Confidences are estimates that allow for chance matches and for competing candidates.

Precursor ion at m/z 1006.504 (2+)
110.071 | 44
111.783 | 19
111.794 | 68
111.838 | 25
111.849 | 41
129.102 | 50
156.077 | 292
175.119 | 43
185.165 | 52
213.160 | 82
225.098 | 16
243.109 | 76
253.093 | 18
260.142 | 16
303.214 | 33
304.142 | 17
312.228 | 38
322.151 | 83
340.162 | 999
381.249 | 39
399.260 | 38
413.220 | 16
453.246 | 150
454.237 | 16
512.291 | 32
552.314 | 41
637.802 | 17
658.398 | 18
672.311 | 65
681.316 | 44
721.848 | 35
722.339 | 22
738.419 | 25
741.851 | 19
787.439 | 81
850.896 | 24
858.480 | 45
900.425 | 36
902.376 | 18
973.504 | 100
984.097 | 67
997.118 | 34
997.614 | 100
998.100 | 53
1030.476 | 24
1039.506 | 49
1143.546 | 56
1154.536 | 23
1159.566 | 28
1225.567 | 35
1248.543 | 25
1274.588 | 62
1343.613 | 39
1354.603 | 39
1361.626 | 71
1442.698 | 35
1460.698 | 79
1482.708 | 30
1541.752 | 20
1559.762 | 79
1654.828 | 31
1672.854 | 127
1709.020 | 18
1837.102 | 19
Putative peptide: VIVSMKEADGEDSVVIPSH (0.99)
PTMs: none
Calculated mass: 2010.9932 Da
Bond coverage: 16 of 18
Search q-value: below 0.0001
Precursor neutral mass: 2010.993 Da
Stretches of unproven order: V1-I2, G10-E11
Ions assigned: {"y1+": 156.077, "y2+": 243.109, "y3+": 340.162, "y4+": 453.246, "y5+": 552.314, "y7+": 738.419, "y10+": 1039.506, "y11+": 1154.536, "y12+": 1225.567, "y13+": 1354.603, "y14+": 1482.708, "y14++": 741.851, "y16++": 850.896, "y17++": 900.425, "b2+": 213.160, "b3+": 312.228, "b4+": 399.260, "b6+": 658.398, "b7+": 787.439, "b8+": 858.480, "b9+": 973.504, "b11+": 1159.566, "b12+": 1274.588, "b12++": 637.802, "b13+": 1361.626, "b13++": 681.316, "b14+": 1460.698, "b15+": 1559.762, "b16+": 1672.854, "y2-H2O+": 225.098, "y3-H2O+": 322.151, "b4-H2O+": 381.249, "b5-H2O+": 512.291, "b13-H2O+": 1343.613, "b13-H2O++": 672.311, "b14-H2O++": 721.848, "b14-NH3++": 722.339, "b15-H2O+": 1541.752, "b16-H2O+": 1654.828, "a2+": 185.165, "int MK": 260.142, "imm(H)": 110.071}

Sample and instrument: Derived from Akkermansia muciniphila ATCC BAA-835. The sample: strain: MucT (ATCC BAA-835); material: cells; medium: basal medium; treatment: vehicle control; time: 12 h. Digestion of the proteins employed trypsin. For these measurements the instrument was Orbitrap Exploris 480 and fragmentation was done by HCD.